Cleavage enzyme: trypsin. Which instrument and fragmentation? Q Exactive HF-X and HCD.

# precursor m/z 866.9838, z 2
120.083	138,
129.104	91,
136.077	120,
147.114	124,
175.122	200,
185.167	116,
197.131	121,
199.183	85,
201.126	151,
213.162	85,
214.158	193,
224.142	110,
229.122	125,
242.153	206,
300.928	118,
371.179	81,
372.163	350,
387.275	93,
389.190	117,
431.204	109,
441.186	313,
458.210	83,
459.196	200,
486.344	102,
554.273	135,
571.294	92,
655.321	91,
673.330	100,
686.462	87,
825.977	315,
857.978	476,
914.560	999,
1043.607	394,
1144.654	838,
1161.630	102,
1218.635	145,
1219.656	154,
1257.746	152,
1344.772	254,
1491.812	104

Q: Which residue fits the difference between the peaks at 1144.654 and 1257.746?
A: The observed gap, 113.092, agrees with the residue mass of leucine or isoleucine (L/I), 113.084.

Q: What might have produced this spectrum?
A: QLM(+15.99)SLTEPMSIVVIR
ID confidence: 0.99

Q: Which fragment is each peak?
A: 175.12 is y1 | 185.17 is int. IV-CO | 201.13 is int. SL | 213.16 is int. IV | 214.16 is a2 | 224.14 is b2-H2O | 242.15 is b2 | 371.18 is b3-H2O | 372.16 is b3-NH3 | 387.28 is y3 | 389.19 is b3 | 458.21 is b4-H2O | 459.20 is b4-NH3 | 486.34 is y4 | 571.29 is b5-H2O | 673.33 is b6-NH3 | 686.46 is y6 | 857.98 is precursor-H2O^2 | 914.56 is y8 | 1043.61 is y9 | 1144.65 is y10 | 1257.75 is y11 | 1344.77 is y12 | 1491.81 is y13

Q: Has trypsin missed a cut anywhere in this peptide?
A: None were missed.